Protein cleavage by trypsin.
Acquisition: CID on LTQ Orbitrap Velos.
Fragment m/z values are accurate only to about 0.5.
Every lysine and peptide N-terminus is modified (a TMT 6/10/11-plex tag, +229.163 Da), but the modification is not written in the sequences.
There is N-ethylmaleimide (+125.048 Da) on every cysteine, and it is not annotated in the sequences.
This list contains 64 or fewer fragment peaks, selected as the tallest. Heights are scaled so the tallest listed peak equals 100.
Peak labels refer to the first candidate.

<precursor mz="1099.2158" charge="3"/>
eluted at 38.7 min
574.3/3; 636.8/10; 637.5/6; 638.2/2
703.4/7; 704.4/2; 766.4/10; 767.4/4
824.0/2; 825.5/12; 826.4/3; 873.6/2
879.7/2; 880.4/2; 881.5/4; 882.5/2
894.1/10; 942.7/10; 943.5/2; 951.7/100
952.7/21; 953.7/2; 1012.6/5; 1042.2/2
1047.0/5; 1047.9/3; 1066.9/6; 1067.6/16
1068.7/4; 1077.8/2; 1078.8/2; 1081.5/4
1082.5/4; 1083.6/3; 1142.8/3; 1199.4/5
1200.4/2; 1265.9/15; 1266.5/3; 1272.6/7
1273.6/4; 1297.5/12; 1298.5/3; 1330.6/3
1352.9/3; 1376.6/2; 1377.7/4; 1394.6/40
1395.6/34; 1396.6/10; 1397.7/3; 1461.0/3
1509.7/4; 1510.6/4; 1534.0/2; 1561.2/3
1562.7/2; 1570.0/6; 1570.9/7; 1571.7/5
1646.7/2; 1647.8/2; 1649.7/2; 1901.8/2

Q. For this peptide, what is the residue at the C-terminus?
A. K, lysine.

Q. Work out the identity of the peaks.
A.
637.5 → y3
766.4 → y4
881.5 → y5
1081.5 → y7
1297.5 → y9
1394.6 → y10
1509.7 → y11
1646.7 → y12
1012.6 → y15^2
574.3 → b3
703.4 → b4
1272.6 → b7
636.8 → b7^2
1649.7 → b10
825.5 → b10^2
894.1 → b11^2
1901.8 → b12
951.7 → b12^2
1265.9 → b18^2
1376.6 → y10-18
1377.7 → y10-17
942.7 → b12-18^2
704.4 → b4 isotope
767.4 → y4 isotope
882.5 → y5 isotope
1273.6 → b7 isotope
1298.5 → y9 isotope
1395.6 → y10 isotope
1510.6 → y11 isotope
1647.8 → y12 isotope

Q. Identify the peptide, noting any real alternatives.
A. SQEEPKDTFEHDPSESIDEFNK - 0.99

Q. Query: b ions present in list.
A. b3, b4, b7, b10, b11, b12 and b18.